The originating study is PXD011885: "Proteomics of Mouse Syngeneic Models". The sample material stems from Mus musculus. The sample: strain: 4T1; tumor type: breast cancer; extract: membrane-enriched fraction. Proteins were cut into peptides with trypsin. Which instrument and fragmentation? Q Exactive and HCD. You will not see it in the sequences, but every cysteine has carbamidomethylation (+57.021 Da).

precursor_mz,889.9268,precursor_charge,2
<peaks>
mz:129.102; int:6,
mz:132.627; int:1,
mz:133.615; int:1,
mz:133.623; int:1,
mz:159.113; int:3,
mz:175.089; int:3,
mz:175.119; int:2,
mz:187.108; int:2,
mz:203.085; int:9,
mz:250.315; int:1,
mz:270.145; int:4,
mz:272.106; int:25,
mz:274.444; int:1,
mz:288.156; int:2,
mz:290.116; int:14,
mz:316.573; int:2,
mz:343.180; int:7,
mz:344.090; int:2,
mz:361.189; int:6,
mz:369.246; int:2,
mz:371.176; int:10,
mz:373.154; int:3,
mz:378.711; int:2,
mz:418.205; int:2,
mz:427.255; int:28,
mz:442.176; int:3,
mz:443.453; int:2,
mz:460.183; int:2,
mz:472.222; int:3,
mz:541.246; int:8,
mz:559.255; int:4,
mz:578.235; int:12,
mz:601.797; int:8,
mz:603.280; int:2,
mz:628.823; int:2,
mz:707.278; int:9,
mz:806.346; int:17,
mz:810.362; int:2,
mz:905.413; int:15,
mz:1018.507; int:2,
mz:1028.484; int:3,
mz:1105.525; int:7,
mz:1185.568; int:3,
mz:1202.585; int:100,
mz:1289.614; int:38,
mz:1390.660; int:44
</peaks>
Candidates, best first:
#1 MASVTSPSLVVECGGER - firm, 99%
Mods: only the fixed ones | Precursor error: +2.9 ppm | From protein: Myoferlin (Myof, Q69ZN7) | Protein positions: 1308-1324 | Taxon: Mus musculus | Precursor neutral mass: 1777.839 Da
Peaks accounted for:
159.113	internal SV-CO
175.089	a2
175.119	y1
187.108	internal SV
203.085	b2
270.145	internal SVT-H2O
272.106	b3-H2O
288.156	internal SVT
290.116	b3
371.176	b4-H2O
418.205	y4
472.222	b5-H2O
559.255	b6-H2O
578.235	y5
601.797	y11^2
707.278	y6
806.346	y7
905.413	y8
1018.507	y9
1105.525	y10
1185.568	y11-NH3
1202.585	y11
1289.614	y12
1390.660	y13